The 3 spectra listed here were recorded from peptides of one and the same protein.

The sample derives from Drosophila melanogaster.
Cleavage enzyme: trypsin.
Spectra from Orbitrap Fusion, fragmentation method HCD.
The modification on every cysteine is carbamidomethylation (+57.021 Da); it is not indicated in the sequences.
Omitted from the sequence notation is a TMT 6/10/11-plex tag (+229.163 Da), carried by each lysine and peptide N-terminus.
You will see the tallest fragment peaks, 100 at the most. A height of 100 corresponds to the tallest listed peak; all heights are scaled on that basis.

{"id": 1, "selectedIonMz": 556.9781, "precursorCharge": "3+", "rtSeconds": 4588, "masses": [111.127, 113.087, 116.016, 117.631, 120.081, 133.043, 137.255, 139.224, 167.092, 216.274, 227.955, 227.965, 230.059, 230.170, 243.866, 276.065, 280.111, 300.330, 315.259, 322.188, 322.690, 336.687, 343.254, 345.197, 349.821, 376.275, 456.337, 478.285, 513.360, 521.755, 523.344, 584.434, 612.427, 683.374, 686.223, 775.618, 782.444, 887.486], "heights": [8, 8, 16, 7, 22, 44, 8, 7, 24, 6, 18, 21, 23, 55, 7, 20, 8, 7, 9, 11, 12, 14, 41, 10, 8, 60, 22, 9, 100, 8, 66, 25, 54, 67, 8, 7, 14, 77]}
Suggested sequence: IIGVCDVCFK
Confidence: 99%
Could also be: none found
Matched peaks:
- 376.275: y1
- 523.344: y2
- 683.374: y3
- 782.444: y4
- 343.254: b1
- 456.337: b2
- 513.360: b3
- 612.427: b4
- 887.486: b6
- 315.259: a1
- 584.434: a4
- 276.065: internal-CD
- 120.081: immonium F
- 133.043: immonium C(cam)
- 230.170: intact tag

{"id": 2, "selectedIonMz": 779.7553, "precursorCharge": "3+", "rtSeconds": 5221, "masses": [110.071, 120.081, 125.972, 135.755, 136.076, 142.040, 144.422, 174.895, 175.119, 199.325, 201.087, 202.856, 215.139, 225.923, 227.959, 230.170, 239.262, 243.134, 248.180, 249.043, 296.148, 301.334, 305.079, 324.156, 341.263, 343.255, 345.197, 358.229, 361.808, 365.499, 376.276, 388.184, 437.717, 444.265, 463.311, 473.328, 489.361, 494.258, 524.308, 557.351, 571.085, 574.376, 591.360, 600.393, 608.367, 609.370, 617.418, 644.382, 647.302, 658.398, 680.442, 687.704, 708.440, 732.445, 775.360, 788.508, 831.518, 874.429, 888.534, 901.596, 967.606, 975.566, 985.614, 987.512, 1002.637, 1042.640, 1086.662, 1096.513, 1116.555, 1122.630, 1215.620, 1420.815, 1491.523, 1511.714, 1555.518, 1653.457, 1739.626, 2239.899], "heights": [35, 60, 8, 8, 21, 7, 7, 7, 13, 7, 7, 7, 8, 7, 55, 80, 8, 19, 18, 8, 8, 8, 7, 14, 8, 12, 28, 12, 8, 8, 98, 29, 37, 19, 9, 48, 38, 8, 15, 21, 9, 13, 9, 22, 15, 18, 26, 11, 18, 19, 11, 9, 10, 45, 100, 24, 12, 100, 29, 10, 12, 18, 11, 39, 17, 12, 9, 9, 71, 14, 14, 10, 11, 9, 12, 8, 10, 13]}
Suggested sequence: QCEQVLEVFSGVDQLK
Confidence: 99%
Could also be: none found
Matched peaks:
- 376.276: y1
- 489.361: y2
- 617.418: y3
- 732.445: y4
- 831.518: y5
- 888.534: y6
- 975.566: y7
- 1122.630: y8
- 358.229: b1
- 647.302: b3
- 775.360: b4
- 874.429: b5
- 987.512: b6
- 1116.555: b7
- 1215.620: b8
- 600.393: y3-NH3
- 215.139: internal-LE-CO
- 243.134: internal-LE
- 120.081: immonium F
- 230.170: intact tag

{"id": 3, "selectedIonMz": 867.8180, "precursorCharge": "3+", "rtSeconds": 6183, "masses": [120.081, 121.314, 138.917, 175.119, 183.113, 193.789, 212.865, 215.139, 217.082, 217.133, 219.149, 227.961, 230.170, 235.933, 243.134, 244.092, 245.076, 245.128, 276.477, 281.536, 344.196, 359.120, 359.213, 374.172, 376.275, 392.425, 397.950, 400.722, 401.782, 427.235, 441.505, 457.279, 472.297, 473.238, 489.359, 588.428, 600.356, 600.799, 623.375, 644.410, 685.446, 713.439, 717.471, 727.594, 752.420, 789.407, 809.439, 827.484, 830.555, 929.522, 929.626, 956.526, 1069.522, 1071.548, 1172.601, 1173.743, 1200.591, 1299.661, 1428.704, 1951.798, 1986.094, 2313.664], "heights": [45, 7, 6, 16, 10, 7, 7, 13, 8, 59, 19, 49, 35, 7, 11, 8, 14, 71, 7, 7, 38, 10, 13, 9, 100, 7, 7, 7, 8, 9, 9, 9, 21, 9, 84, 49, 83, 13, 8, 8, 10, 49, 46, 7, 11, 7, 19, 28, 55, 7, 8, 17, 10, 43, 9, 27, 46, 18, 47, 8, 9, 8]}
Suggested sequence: ELQINEDEVEPFVIEVLK
Confidence: 99%
Could also be: none found
Matched peaks:
- 376.275: y1
- 489.359: y2
- 588.428: y3
- 717.471: y4
- 830.555: y5
- 929.626: y6
- 1173.743: y8
- 359.213: b1
- 472.297: b2
- 600.356: b3
- 713.439: b4
- 827.484: b5
- 956.526: b6
- 1071.548: b7
- 1200.591: b8
- 1299.661: b9
- 1428.704: b10
- 685.446: a4
- 1172.601: a8
- 215.139: internal-IE-CO
- 217.082: internal-ED-CO
- 217.133: internal-PF-CO
- 243.134: internal-IE
- 244.092: internal-NE
- 245.076: internal-ED
- 245.128: internal-PF
- 344.196: internal-PFV
- 359.120: internal-NED
- 374.172: internal-EPF
- 457.279: internal-PFVI
- 473.238: internal-VEPF
- 120.081: immonium F
- 230.170: intact tag

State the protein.
Eukaryotic translation initiation factor 3 subunit M (eIF3m, Q7JVI3).

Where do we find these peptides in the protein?
IIGVCDVCFK (46-55), QCEQVLEVFSGVDQLK (135-150), ELQINEDEVEPFVIEVLK (301-318).

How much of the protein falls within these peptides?
The covered part amounts to 44 of 387 residues (11%).